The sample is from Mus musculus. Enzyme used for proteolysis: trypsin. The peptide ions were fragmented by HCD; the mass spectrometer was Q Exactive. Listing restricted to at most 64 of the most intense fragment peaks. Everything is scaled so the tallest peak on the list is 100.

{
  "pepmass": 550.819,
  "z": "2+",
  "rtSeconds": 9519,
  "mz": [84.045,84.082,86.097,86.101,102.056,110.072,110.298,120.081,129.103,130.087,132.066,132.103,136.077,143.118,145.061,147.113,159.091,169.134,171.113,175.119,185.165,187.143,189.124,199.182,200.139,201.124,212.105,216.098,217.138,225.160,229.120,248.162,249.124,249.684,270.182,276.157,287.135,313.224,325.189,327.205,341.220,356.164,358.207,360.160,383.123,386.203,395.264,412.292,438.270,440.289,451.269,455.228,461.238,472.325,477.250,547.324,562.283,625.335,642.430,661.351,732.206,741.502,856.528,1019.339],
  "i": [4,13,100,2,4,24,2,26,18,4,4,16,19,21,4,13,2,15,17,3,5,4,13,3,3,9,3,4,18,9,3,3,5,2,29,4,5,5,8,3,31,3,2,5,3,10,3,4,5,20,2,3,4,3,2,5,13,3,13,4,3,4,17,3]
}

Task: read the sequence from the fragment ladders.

The neutral mass is 1099.623 Da for the 2+ precursor at m/z 550.819.

Take water plus a proton (19.018) as the start and read the y series from the C-terminus:
y1 132.103: +113.085 = L/I
y2 189.124: +57.021 = G
y3 276.157: +87.033 = S
y(n) 461.238: +185.081 = a gap (could be A + N, or G + Q, in either order)
y(n) 562.283: +101.045 = T
y(n) 661.351: +99.068 = V
Subtracting the last y ion from MH+: 439.28 = a gap (residues unknown)

For the b series, read from the N-terminus and start from a proton (1.007):
b2 171.113: +170.106 = a gap (could be A + V, or G + L/I, in either order)
b3 270.182: +99.069 = V
b4 341.220: +71.038 = A
b5 440.289: +99.069 = V

Putting the steps together: (170.106 Da)VAVVT(185.081 Da)SGL. This is not a full sequence. L is written for L/I.

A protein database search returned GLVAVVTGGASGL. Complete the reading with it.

170.106 Da is GL, whose residues add up to 170.106.
185.081 Da is GGA, whose residues add up to 185.080.
Peptide mass: 1099.624 Da (calculated).

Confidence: very strong
Peak assignments: 86.097 immonium L/I, 132.103 y1, 143.118 a2, 145.061 internal SG, 171.113 b2, 189.124 y2, 201.124 internal VT, 216.098 internal TGG, 270.182 b3, 276.157 y3, 287.135 internal TGGA, 313.224 a4, 341.220 b4, 386.203 y5-18, 412.292 a5, 440.289 b5, 461.238 y6, 562.283 y7, 661.351 y8